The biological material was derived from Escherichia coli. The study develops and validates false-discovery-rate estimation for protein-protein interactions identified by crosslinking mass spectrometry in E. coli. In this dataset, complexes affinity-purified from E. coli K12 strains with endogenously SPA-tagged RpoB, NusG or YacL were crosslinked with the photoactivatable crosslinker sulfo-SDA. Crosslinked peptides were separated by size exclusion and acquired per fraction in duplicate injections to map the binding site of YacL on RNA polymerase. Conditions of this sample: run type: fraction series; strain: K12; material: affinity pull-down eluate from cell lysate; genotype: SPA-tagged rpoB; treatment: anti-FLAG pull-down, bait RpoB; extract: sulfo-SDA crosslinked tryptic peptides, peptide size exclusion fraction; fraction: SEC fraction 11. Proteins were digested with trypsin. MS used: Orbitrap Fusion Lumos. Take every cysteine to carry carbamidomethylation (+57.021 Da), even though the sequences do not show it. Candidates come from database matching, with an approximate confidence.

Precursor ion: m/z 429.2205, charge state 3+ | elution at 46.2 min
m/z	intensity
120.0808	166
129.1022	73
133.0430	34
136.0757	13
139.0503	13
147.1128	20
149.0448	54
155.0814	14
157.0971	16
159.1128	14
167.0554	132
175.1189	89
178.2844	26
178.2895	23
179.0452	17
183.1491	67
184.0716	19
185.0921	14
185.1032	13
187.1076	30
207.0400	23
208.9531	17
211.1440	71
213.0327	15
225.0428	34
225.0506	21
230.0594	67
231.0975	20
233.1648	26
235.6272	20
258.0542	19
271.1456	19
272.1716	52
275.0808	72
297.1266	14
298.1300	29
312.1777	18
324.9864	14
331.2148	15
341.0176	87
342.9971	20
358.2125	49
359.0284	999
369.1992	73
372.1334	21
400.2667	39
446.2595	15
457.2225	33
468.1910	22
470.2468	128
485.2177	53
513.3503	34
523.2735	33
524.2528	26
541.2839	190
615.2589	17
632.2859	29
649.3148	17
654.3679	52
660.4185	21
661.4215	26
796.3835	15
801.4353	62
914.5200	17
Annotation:
120.0808 F immonium
133.0430 a(1)
175.1189 y(1)
185.1032 y(3)^2
235.6272 y(4)^2
258.0542 b(2)-NH3
271.1456 y(5)^2
275.0808 b(2)
312.1777 y(2)
358.2125 int(PLF)
369.1992 y(3)
372.1334 b(3)
457.2225 a(4)
468.1910 b(4)-NH3
470.2468 y(4)
485.2177 b(4)
523.2735 y(5)-H2O
524.2528 y(5)-NH3
541.2839 y(5)
615.2589 b(5)-NH3
632.2859 b(5)
654.3679 y(6)
801.4353 y(7)
914.5200 y(8)
Peptide call: CNPLFIATGHR (99%)
Modifications: only the fixed ones; Elemental formula: C56H88N18O15S; Calculated mass: 1284.6397 Da; Explained intensity: 36%; Bond coverage: 9 of 10; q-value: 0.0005; Protein match: Endonuclease V (nfi, P68741); Position in protein: 169-179